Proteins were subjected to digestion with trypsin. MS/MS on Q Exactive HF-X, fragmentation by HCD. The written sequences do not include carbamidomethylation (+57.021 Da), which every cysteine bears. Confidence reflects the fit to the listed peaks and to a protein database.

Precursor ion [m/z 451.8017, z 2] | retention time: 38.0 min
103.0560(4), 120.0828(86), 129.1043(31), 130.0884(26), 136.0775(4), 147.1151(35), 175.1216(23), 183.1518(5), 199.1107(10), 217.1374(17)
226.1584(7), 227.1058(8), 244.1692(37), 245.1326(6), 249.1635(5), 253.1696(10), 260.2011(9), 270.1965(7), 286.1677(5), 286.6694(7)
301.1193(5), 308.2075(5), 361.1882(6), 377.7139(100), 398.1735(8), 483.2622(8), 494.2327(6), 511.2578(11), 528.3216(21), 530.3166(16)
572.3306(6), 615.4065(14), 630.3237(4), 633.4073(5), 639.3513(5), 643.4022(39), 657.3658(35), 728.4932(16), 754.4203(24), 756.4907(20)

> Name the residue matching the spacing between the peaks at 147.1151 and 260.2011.
It works out to 113.0860, which fits leucine or isoleucine (L/I) (residue mass 113.0841).

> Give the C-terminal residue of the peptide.
Lysine, symbol K.

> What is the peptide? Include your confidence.
LRPYLLK (confidence 0.95)

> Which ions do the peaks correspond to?
129.10 y1-H2O
130.09 y1-NH3
136.08 Imm-Y
147.12 y1
253.17 b2-NH3
260.20 y2
270.20 b2
530.32 b4
615.41 a5
633.41 y5
643.40 b5
728.49 a6
756.49 b6

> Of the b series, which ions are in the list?
b2, b4, b5 and b6.

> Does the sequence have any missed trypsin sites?
None present.